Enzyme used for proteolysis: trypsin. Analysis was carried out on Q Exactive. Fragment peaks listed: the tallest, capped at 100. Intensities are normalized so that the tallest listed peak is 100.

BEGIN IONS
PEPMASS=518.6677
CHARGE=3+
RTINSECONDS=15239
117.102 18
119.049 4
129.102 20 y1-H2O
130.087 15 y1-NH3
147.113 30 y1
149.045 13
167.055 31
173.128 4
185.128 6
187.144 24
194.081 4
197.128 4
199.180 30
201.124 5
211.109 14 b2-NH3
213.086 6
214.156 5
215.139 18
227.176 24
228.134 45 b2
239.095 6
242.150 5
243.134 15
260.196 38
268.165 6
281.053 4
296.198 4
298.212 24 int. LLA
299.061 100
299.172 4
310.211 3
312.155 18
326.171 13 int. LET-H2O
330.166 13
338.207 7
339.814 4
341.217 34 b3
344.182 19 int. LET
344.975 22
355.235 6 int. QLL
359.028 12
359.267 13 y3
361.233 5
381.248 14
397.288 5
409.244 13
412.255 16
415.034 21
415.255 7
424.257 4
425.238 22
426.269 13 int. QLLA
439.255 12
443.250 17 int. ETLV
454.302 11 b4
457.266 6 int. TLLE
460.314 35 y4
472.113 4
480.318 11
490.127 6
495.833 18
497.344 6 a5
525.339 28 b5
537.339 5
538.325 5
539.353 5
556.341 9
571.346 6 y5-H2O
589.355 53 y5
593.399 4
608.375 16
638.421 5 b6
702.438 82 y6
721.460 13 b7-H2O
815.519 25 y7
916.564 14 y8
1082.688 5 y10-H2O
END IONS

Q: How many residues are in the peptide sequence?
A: The peptide is 14 residues long.

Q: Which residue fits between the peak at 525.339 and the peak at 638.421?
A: A residue mass of 113.084, that of leucine or isoleucine (L/I), matches the observed gap of 113.082.

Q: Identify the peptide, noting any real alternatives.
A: VQLLALTLLETLVK
Confidence in the match: confident, 98%
Competing matches: none found

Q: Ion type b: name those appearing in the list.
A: b2, b3, b4, b5 and b6.